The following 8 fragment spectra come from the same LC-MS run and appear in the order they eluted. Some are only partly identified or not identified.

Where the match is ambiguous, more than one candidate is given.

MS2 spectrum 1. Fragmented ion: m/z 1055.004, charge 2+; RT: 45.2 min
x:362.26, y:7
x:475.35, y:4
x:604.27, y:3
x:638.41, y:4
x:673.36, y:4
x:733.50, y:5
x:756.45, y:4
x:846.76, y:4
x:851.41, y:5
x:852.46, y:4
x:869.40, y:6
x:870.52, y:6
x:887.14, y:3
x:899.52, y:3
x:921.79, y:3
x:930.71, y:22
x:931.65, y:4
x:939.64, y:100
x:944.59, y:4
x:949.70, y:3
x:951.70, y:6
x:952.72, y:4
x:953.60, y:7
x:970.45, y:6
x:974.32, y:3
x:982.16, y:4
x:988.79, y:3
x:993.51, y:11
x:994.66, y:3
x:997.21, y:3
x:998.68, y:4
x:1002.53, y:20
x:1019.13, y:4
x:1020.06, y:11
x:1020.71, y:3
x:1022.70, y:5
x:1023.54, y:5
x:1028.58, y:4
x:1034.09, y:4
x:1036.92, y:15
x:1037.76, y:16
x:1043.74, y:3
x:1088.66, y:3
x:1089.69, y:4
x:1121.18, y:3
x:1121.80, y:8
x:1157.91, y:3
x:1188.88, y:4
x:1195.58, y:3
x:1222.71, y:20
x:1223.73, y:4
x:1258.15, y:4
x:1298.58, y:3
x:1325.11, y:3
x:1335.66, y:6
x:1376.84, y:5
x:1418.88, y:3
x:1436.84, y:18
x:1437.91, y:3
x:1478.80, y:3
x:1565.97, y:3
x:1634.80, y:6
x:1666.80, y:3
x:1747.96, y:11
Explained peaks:
| m/z | ion |
|---|---|
| 362.26 | y3 |
| 475.35 | y4 |
| 733.50 | y6 |
| 993.51 | y8 |
| 1121.80 | y9 |
| 1222.71 | y10 |
| 1436.84 | y12 |
| 1565.97 | y13 |
| 939.64 | y16++ |
| 673.36 | b6 |
| 1376.84 | b12 |
| 1634.80 | b14 |
| 1747.96 | b15 |
| 1418.88 | y12-H2O |
| 930.71 | y16-H2O++ |
| 756.45 | b7-H2O |
| 870.52 | b8-NH3 |
| 970.45 | b9-H2O |
| 1088.66 | a10 |
| 994.66 | y8 isotope |
| 1223.73 | y10 isotope |
| 1437.91 | y12 isotope |
Assignment: [+57.0215]-SSPNTETLTQM[+15.9949]IEEISQK
Match confidence: fair, 65%
Other contenders: another sequence or form (speculative, 35%)

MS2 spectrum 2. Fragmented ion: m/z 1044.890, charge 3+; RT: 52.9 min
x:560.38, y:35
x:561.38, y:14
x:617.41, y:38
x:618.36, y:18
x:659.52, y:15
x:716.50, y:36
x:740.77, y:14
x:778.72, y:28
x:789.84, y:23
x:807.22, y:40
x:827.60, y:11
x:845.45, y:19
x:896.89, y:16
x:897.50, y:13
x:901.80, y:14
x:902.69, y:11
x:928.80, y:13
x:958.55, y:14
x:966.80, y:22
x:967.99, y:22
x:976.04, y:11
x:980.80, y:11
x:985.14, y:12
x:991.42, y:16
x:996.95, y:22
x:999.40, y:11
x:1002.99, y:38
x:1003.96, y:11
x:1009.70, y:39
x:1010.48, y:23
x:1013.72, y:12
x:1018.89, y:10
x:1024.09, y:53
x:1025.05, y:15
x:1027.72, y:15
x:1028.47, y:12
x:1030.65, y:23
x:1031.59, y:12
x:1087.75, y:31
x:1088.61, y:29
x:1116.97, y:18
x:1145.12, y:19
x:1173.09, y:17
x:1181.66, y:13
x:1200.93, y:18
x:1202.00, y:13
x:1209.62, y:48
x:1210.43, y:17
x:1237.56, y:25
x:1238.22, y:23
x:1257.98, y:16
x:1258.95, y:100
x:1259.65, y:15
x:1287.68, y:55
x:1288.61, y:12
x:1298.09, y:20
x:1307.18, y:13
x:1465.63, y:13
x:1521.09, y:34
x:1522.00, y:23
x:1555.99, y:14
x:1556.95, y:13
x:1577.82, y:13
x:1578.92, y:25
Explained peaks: no assignments
Assignment: none found

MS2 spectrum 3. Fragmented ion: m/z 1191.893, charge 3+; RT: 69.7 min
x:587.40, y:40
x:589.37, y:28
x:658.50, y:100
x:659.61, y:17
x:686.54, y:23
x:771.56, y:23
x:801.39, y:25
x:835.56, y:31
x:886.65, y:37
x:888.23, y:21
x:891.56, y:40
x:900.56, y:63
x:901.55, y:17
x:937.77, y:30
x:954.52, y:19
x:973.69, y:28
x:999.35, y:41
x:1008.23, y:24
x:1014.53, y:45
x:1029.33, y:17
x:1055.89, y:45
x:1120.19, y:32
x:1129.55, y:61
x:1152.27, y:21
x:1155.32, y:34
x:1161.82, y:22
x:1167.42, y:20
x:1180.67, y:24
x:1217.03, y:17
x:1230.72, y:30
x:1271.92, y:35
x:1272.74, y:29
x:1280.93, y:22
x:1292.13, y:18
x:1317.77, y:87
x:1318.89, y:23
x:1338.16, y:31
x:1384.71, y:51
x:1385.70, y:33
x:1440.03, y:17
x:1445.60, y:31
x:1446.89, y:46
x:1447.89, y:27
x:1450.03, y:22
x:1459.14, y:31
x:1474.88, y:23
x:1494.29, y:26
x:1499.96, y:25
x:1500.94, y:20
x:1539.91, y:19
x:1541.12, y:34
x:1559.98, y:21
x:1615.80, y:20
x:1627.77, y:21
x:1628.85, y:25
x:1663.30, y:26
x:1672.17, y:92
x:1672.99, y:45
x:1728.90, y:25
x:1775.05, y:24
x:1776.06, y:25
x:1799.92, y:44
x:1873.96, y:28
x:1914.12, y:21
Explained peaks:
| m/z | ion |
|---|---|
| 587.40 | y5 |
| 658.50 | y6 |
| 771.56 | y7 |
| 886.65 | y8 |
| 1014.53 | y9 |
| 1230.72 | y11 |
| 1317.77 | y12 |
| 1446.89 | y13 |
| 1559.98 | y14 |
| 1775.05 | y16 |
| 888.23 | y16++ |
| 1152.27 | y21++ |
| 1499.96 | y27++ |
| 1384.71 | b12 |
| 1627.77 | b14 |
| 1728.90 | b15 |
| 1799.92 | b16 |
| 900.56 | b16++ |
| 1008.23 | b18++ |
| 1280.93 | b23++ |
| 1459.14 | b26++ |
| 1494.29 | b27++ |
| 1672.17 | b30++ |
| 1029.33 | y19-H2O++ |
| 891.56 | b16-H2O++ |
| 999.35 | b18-H2O++ |
| 1055.89 | b19-H2O++ |
| 1120.19 | b20-H2O++ |
| 1450.03 | b26-H2O++ |
| 659.61 | y6 isotope |
| 1318.89 | y12 isotope |
| 1385.70 | b12 isotope |
| 1447.89 | y13 isotope |
| 1628.85 | b14 isotope |
| 1776.06 | y16 isotope |
Assignment: M[+15.9949]SDLLQ[-17.0265]DVNQQLDQTANTLESTDQDIANQIRG
Match confidence: speculative, 20%
Other contenders: M[+15.9949]SDLLQDVNQQLDQ[-17.0265]TANTLESTDQDIANQIRG (speculative, 15%); M[+15.9949]SDLLQDVNQQ[-17.0265]LDQTANTLESTDQDIANQIRG (speculative, 10%); M[+15.9949]SDLLQDVNQ[-17.0265]QLDQTANTLESTDQDIANQIRG (speculative, 10%); another sequence or form (tentative, 45%)

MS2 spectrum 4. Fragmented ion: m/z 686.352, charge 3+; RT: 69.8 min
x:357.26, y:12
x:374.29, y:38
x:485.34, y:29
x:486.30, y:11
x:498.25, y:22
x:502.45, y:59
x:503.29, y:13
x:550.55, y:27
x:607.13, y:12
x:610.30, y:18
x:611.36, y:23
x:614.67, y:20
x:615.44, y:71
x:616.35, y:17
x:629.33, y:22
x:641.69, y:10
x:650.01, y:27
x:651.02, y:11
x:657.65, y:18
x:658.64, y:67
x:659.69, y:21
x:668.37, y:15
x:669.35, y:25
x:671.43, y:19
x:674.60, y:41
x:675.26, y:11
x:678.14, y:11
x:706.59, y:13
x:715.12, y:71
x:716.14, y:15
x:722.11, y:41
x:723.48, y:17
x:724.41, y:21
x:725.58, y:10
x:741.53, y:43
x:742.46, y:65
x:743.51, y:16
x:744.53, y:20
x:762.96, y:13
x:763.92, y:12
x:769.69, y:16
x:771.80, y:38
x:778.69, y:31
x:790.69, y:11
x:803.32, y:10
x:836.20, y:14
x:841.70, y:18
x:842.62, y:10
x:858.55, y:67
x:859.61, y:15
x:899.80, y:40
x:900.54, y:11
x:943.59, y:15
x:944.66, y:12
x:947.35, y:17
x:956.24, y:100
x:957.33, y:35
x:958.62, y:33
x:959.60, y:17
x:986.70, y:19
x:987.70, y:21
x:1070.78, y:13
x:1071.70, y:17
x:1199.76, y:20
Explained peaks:
| m/z | ion |
|---|---|
| 374.29 | y3 |
| 502.45 | y4 |
| 615.44 | y5 |
| 744.53 | y6 |
| 858.55 | y7 |
| 986.70 | y8 |
| 550.55 | y9++ |
| 658.64 | y11++ |
| 715.12 | y12++ |
| 771.80 | y13++ |
| 836.20 | y14++ |
| 900.54 | y15++ |
| 629.33 | b6 |
| 742.46 | b7 |
| 958.62 | b9 |
| 1071.70 | b10 |
| 1199.76 | b11 |
| 657.65 | b12++ |
| 722.11 | b13++ |
| 778.69 | b14++ |
| 899.80 | b16++ |
| 956.24 | b17++ |
| 357.26 | y3-NH3 |
| 485.34 | y4-NH3 |
| 498.25 | b5-H2O |
| 611.36 | b6-H2O |
| 724.41 | b7-H2O |
| 486.30 | y4-NH3 isotope |
| 503.29 | y4 isotope |
| 616.35 | y5 isotope |
| 725.58 | b7-H2O isotope |
| 743.51 | b7 isotope |
| 859.61 | y7 isotope |
| 959.60 | b9 isotope |
Assignment: EGAEQ[+0.9840]IISEIQNQ[+0.9840]LQNLK
Match confidence: speculative, 30%
Other contenders: EGAEQ[+0.9840]IISEIQN[+0.9840]QLQNLK (speculative, 25%); EGAEQIISEIQ[+0.9840]N[+0.9840]QLQNLK (speculative, 20%); EGAEQIISEIQ[+0.9840]NQ[+0.9840]LQNLK (speculative, 10%)
Species: Bacillus subtilis

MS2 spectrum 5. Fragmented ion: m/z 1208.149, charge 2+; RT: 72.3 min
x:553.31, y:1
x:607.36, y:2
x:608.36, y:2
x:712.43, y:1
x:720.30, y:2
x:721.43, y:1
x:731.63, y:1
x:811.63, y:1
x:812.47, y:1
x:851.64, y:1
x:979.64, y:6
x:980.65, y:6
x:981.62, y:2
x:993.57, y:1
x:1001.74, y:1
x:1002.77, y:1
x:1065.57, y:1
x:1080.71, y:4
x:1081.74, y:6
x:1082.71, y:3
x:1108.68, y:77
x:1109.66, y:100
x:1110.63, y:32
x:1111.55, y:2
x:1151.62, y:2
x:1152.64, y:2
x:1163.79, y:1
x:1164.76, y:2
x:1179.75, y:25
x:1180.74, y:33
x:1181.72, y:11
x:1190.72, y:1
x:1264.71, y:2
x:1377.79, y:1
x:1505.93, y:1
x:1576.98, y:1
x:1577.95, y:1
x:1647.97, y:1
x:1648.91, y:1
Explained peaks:
| m/z | ion |
|---|---|
| 1108.68 | y21++ |
Assignment: AGAVN[+0.9840]AGLLAAQILSAFDEDLARK
Match confidence: fair, 65%
Other contenders: AGAVNAGLLAAQ[+0.9840]ILSAFDEDLARK (speculative, 15%); another sequence or form (speculative, 20%)

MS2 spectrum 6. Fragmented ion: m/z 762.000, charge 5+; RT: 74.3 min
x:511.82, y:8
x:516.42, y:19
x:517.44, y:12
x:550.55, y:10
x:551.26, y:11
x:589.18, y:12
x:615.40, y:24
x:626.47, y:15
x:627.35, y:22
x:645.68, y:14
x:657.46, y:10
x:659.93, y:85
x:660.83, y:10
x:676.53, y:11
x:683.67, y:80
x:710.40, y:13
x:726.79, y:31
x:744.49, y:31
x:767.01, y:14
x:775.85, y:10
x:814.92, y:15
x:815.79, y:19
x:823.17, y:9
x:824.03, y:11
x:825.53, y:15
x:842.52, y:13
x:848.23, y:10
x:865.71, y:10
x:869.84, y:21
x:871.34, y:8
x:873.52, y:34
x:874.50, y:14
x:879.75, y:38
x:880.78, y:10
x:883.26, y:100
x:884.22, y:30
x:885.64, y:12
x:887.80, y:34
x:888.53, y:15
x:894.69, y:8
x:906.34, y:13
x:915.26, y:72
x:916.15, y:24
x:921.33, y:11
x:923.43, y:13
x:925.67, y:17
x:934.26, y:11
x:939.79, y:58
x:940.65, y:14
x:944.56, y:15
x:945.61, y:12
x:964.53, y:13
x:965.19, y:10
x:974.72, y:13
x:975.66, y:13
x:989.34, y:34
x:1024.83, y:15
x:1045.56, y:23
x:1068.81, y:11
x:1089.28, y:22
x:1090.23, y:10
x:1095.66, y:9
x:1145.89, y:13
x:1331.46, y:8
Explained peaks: no assignments
Assignment: no peptide assigned

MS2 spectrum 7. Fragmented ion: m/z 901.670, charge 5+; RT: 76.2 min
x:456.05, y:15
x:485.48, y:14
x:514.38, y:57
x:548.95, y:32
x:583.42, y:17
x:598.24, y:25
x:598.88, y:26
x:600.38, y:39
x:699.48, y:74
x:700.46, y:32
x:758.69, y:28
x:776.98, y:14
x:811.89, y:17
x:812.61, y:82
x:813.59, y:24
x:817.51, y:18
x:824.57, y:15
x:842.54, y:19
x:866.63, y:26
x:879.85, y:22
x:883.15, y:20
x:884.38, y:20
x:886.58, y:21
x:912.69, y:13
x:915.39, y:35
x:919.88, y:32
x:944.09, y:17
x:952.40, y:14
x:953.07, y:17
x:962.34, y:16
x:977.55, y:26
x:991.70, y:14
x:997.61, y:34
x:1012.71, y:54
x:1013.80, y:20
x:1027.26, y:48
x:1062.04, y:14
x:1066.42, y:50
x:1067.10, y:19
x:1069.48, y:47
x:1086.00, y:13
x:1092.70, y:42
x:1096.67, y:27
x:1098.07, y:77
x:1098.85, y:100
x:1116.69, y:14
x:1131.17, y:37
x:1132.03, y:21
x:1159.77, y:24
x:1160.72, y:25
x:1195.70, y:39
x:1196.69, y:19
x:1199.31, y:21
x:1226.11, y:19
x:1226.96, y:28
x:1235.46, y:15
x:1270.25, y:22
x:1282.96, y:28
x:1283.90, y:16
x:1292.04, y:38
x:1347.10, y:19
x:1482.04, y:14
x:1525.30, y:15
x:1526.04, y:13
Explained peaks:
| m/z | ion |
|---|---|
| 485.48 | y4 |
| 600.38 | y5 |
| 699.48 | y6 |
| 812.61 | y7 |
| 1012.71 | y9 |
| 962.34 | y17++ |
| 997.61 | y26+++ |
| 1098.07 | y29+++ |
| 1131.17 | y30+++ |
| 842.54 | b7 |
| 1235.46 | b22++ |
| 1292.04 | b23++ |
| 1226.11 | b22-H2O++ |
| 1195.70 | y11-NH3 or b11-H2O |
| 700.46 | y6 isotope |
| 813.59 | y7 isotope |
| 1013.80 | y9 isotope |
Assignment: [+57.0215]-PETIDQTNASVSQSQQDLIDQLLKPEVQESLTVLVDQLPK
Match confidence: speculative, 10%
Other contenders: PE[+57.0215]TIDQTNASVSQSQQDLIDQLLKPEVQESLTVLVDQLPK (speculative, 10%); PETID[+57.0215]QTNASVSQSQQDLIDQLLKPEVQESLTVLVDQLPK (speculative, 5%); another sequence or form (fair, 75%)

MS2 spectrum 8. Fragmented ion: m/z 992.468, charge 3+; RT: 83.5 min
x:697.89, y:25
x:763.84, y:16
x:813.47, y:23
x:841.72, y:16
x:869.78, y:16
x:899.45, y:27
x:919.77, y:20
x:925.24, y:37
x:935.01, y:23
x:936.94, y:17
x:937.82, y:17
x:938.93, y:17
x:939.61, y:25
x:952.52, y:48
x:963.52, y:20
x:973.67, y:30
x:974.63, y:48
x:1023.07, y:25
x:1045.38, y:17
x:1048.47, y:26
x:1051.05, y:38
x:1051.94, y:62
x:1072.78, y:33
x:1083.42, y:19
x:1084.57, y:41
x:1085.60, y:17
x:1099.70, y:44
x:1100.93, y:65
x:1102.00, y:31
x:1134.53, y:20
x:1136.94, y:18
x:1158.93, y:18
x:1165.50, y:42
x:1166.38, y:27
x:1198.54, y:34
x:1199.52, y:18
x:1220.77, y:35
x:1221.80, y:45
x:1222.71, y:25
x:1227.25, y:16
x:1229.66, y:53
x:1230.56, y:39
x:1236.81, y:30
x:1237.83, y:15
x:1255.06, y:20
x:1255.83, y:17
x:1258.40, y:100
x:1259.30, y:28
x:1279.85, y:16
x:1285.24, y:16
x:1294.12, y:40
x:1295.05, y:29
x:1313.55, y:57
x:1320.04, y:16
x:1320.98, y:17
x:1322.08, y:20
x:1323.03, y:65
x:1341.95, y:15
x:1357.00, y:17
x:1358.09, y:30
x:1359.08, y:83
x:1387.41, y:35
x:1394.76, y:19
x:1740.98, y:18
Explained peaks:
| m/z | ion |
|---|---|
| 952.52 | y9 |
| 1099.70 | y10 |
| 1236.81 | y11 |
| 935.01 | y17++ |
| 1134.53 | y20++ |
| 1358.09 | y24++ |
| 1279.85 | b11 |
| 1394.76 | b12 |
| 697.89 | b12++ |
| 1313.55 | b23++ |
| 1341.95 | b24++ |
| 1237.83 | y11 isotope |
Assignment: [+57.0215]-GFGFIERENGDDVFVHFSAIQSDGFK
Match confidence: tentative, 45%
Other contenders: GFGFIE[+57.0215]RENGDDVFVHFSAIQSDGFK (speculative, 10%); GFGFIERENGDD[+57.0215]VFVHFSAIQSDGFK (speculative, 5%); another sequence or form (tentative, 40%)

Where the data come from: Sample from Bacillus subtilis subsp. subtilis str. 168. Cells sonicated; optional small-protein enrichment on 8.5 nm pore styrene-divinylbenzene resin; TCEP/iodoacetamide; digestion with trypsin, Lys-C or Arg-C (RapiGest in main experiment); C18 tips; nanoLC C18 20 cm; top20 CID on Orbitrap Elite or top10 HCD on Q Exactive. Experimental condition: strain: 168 trp+; material: cells (intracellular proteins); extract: Lys-C digest; method: LTQ Orbitrap Elite, CID. Enzymatic digestion was performed using trypsin. The spectra were recorded with CID fragmentation. The fragment scans are low resolution (about ±0.5 m/z).